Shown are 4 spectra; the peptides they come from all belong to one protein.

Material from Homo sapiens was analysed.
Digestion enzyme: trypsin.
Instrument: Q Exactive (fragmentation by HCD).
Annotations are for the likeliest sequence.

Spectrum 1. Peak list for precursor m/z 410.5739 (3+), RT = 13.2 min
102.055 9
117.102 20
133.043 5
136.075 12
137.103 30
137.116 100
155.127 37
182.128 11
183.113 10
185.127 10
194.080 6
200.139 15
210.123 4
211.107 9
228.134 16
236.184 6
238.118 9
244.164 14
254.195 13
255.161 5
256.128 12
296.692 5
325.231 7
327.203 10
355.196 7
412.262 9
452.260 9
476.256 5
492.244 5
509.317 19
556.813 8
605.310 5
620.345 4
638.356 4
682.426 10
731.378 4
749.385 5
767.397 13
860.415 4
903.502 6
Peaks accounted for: 102.055 imm. E | 137.116 y1-H2O | 155.127 y1 | 200.139 a2 | 210.123 b2-H2O | 211.107 b2-NH3 | 228.134 b2 | 236.184 y2-H2O | 238.118 internal PSA-H2O | 254.195 y2 | 255.161 y5^2+ | 256.128 internal PSA | 325.231 y3 | 327.203 b3 | 355.196 internal PSAV | 412.262 y4 | 452.260 y8^2+ | 509.317 y5 | 556.813 y10-H2O^2+ | 620.345 y6-H2O | 638.356 y6 | 749.385 y7-H2O | 767.397 y7 | 903.502 y8
Sequences that fit:
#1 VQVK(+8.01)EEPSAVK(+8.01)	99%

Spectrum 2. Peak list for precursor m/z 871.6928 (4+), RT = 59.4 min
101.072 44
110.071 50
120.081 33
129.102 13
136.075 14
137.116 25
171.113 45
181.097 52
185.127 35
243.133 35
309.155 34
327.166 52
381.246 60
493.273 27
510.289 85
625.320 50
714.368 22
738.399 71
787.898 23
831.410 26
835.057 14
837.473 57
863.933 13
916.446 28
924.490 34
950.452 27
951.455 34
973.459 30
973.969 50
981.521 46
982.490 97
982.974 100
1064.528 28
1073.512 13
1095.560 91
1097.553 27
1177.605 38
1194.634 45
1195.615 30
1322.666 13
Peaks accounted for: 101.072 imm. Q | 110.071 imm. H | 120.081 imm. F | 185.127 y1 | 243.133 b2 | 309.155 internal PTQ-H2O | 327.166 internal PTQ | 381.246 y3 | 493.273 b4 | 510.289 y4 | 625.320 y5 | 714.368 b12^2+ | 738.399 y6 | 787.898 b13^2+ | 831.410 b14^2+ | 837.473 y7 | 916.446 b16-H2O^2+ | 924.490 y8 | 950.452 b8 | 973.459 b17-H2O^2+ | 973.969 b17-NH3^2+ | 981.521 y9 | 982.490 b17^2+ | 1095.560 y10 | 1177.605 y11-NH3 | 1194.634 y11
Sequences that fit:
#1 IEIHEQEAILHNFSSTNPTQVNGSVIDEPVR(+10.01)	99%

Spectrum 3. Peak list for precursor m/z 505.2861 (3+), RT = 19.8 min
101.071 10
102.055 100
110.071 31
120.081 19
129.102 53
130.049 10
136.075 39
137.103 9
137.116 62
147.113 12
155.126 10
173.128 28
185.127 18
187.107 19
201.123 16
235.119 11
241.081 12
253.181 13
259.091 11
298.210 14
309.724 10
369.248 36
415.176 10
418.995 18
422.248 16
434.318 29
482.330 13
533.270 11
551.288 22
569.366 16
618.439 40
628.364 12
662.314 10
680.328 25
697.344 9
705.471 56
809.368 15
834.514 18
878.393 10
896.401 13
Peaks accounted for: 102.055 imm. E | 137.116 y1-H2O | 155.126 y1 | 253.181 y4^2+ | 298.210 internal LAL | 309.724 y5^2+ | 422.248 b4 | 434.318 y3 | 551.288 b5 | 618.439 y5 | 662.314 b6-H2O | 680.328 b6 | 705.471 y6 | 809.368 b7 | 834.514 y7 | 878.393 b8-H2O | 896.401 b8
Sequences that fit:
#1 K(+8.01)ADVEEESLALR(+10.01)K(+8.01)	99%

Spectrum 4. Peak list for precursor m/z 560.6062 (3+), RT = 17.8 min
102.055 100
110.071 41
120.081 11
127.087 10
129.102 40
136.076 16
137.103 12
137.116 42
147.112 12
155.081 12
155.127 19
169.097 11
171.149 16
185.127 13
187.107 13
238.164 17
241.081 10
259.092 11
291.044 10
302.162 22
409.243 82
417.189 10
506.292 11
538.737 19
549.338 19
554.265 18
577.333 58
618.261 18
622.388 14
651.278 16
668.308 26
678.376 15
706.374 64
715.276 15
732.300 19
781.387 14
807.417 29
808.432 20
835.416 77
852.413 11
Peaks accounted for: 102.055 imm. E | 137.116 y1-H2O | 155.127 y1 | 238.164 y2-CH4SO | 302.162 y2 | 409.243 b3 | 417.189 y3 | 506.292 b4 | 549.338 a5 | 554.265 y5-CH4SO | 577.333 b5 | 618.261 y5 | 668.308 y6-CH4SO | 678.376 a6 | 706.374 b6 | 715.276 y6-NH3 | 732.300 y6 | 781.387 y7-CH4SO | 807.417 a7 | 835.416 b7
Sequences that fit:
#1 R(+10.01)IEPAEELNSNDM(+15.99)K(+8.01)	99%

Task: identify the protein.
Proliferation marker protein Ki-67 (MKI67, P46013).